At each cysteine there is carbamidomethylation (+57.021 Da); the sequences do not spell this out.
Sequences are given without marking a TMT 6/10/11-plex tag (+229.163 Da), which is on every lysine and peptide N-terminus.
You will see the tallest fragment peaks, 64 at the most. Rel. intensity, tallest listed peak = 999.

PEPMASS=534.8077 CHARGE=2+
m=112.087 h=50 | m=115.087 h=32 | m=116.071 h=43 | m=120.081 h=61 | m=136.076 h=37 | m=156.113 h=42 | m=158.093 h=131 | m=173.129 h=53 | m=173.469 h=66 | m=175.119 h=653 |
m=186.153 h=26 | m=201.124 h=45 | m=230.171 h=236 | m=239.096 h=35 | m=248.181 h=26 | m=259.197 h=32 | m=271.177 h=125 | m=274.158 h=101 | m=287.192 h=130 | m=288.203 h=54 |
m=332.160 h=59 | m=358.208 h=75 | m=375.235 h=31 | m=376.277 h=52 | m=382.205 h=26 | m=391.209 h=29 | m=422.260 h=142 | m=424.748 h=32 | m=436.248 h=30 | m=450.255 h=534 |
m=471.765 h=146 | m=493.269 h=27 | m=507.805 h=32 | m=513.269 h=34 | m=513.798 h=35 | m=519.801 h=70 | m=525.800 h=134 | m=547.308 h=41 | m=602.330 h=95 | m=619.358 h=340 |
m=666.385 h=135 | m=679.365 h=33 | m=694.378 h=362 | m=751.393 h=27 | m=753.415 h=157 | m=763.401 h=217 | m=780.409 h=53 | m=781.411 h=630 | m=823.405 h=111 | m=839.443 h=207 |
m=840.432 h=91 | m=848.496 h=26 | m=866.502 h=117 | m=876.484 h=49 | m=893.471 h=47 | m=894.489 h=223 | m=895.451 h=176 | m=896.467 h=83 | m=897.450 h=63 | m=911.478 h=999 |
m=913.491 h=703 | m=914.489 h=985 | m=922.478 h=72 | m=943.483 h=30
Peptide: GYPFSLR [high]
Molecular formula: C48[13C]4H78N11[15N]O12; Share of listed intensity explained: 52%; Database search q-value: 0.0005; Source protein: UDP-arabinopyranose mutase (EZY11, A2PZC2); Precursor neutral mass: 1067.601 Da; Residues the ladder does not order: none
What each peak is: 112.09 = immonium R-NH3, 120.08 = immonium F, 136.08 = immonium Y, 158.09 = y1-NH3, 173.13 = int(SL-CO), 175.12 = y1, 201.12 = int(SL), 230.17 = tag ion, 259.20 = a1, 271.18 = y2-NH3, 287.19 = b1, 288.20 = y2, 332.16 = int(PFS), 358.21 = y3-NH3, 375.24 = y3, 422.26 = a2, 450.26 = b2, 525.80 = p-H2O++, 547.31 = b3, 602.33 = y5-NH3, 619.36 = y5, 666.39 = a4, 694.38 = b4, 753.42 = a5, 763.40 = b5-H2O, 781.41 = b5, 866.50 = a6, 876.48 = b6-H2O, 894.49 = b6

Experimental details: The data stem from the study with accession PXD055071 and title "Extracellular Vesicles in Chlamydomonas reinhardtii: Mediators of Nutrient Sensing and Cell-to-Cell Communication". The analysed material came from Chlamydomonas reinhardtii. The sample: material: extracellular vesicles from culture medium. Cleaved with trypsin. Peptides were fragmented with HCD and the spectra were recorded on Orbitrap Fusion.